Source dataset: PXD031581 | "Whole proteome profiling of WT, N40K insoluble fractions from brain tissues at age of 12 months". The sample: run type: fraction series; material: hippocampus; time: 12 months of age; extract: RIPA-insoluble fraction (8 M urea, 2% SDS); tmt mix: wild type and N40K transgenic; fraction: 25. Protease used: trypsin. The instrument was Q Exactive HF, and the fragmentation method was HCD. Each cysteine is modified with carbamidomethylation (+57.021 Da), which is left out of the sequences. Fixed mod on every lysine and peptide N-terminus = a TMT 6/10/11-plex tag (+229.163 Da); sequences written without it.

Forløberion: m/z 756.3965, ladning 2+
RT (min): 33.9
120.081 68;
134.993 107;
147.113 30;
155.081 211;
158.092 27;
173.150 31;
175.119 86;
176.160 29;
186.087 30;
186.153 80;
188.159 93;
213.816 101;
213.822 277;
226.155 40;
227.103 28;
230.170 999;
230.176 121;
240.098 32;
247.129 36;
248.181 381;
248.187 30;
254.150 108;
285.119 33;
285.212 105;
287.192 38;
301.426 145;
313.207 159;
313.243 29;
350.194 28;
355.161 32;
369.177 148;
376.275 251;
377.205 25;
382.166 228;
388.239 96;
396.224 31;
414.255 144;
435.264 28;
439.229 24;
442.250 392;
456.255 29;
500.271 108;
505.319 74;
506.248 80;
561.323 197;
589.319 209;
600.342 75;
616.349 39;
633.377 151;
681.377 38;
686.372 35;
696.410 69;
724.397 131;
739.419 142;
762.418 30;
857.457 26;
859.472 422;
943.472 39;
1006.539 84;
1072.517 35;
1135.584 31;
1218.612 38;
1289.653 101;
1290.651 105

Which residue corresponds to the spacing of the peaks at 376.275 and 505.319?
It works out to 129.044, which fits glutamate (E) (residue mass 129.043).

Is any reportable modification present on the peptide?
Yes. What should be reported: oxidation on M1.

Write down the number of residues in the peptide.
Number of residues: 8.

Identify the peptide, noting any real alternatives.
M[Oxidation]EFPEQEK
Chance of being right: 99%

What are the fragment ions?
376.275: y1 +K
505.319: y2 +E
633.377: y3 +Q
762.418: y4 +E
859.472: y5 +P
1006.539: y6 +F
1135.584: y7 +E
377.205: b1 +M[Oxidation]
506.248: b2 +E
616.349: y3-NH3
442.250: b2-CH4SO
589.319: b3-CH4SO
686.372: b4-CH4SO
943.472: b6-CH4SO
1072.517: b7-CH4SO
724.397: parent-CH4SO(2+)
120.081: imm(F)
230.170: cleaved tag

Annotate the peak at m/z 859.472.
m/z 859.472, ion y5, the last 5 residues (PEQEK), charge 1+.

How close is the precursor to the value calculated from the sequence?
+2.7 ppm, based on a calculated m/z of 756.3944.

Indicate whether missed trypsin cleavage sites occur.
Zero missed sites.

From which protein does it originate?
Microtubule-associated protein 2 (Map2, P20357), residues 159 to 166.